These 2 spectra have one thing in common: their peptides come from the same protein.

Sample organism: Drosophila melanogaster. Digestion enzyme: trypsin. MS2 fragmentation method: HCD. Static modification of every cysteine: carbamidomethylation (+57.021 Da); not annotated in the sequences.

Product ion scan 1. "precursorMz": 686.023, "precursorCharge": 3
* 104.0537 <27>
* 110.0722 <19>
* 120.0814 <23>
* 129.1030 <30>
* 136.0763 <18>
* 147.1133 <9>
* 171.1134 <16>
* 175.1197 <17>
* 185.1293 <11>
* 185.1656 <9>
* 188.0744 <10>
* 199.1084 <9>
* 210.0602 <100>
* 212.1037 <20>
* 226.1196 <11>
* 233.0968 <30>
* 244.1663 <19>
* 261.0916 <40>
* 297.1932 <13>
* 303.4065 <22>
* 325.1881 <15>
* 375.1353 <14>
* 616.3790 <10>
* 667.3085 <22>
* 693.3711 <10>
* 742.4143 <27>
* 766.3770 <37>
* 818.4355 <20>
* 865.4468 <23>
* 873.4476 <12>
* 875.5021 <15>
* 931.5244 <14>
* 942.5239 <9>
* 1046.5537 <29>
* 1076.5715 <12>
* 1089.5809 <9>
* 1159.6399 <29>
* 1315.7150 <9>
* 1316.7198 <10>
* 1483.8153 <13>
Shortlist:
#1 MENPTPAGVIDISDDVVKR [almost certain, 99%]
Peak labels: y1 = 175.1197, y5 = 616.3790, y7 = 818.4355, y8 = 931.5244, y9 = 1046.5537, y10 = 1159.6399, y12 = 1315.7150, y14 = 1483.8153, y14(2+) = 742.4143, b2 = 261.0916, b3 = 375.1353, a2 = 233.0968, int PAG = 226.1196, int PAGV = 325.1881, imm(M) = 104.0537, y12 iso1 = 1316.7198

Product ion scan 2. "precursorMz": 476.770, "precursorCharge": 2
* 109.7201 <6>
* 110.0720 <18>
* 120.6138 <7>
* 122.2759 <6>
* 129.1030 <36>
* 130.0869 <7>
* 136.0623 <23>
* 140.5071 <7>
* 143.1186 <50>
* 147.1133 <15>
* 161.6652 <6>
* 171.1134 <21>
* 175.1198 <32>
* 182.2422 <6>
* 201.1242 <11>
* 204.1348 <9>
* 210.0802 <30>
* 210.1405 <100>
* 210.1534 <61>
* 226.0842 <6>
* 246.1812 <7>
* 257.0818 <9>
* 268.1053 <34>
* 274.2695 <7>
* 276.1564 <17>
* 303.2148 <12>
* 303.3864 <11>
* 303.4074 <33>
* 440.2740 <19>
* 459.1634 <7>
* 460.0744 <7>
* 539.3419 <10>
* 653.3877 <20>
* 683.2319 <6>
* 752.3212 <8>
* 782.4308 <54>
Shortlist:
#1 AVENVHKR [almost certain, 99%]
Peak labels: y1 = 175.1198, y2 = 303.2148, y3 = 440.2740, y4 = 539.3419, y5 = 653.3877, y6 = 782.4308, b2 = 171.1134, a2 = 143.1186, imm(H) = 110.0720

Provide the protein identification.
D.melanogaster coding region cloned by GAL4 enhancer trap line (Chchd3, Q24269).

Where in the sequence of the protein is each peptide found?
MENPTPAGVIDISDDVVKR (16-34), AVENVHKR (143-150).

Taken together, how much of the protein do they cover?
Coverage = 27/223 residues = 12%.